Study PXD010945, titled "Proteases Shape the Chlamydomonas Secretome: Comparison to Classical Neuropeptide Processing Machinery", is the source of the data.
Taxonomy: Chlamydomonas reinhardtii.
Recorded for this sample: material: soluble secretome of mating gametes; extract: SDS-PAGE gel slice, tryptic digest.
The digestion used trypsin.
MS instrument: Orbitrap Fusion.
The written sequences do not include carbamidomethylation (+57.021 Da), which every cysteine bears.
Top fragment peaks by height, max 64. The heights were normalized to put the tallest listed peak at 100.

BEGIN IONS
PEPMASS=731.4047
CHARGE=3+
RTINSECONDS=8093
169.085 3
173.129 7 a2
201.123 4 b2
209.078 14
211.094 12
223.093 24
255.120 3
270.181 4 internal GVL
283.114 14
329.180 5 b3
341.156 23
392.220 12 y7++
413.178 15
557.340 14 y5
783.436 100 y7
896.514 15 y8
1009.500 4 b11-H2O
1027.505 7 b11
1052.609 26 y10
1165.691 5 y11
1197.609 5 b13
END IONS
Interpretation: TVQAGLGDEGVLGVIPEALTPR 0.90
Modifications: none
Theoretical neutral mass: 2191.1848 Da
Error: +3.4 ppm
Matched intensity: 66%
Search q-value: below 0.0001
Organism: Chlamydomonas reinhardtii
Observed mass: 2191.192 Da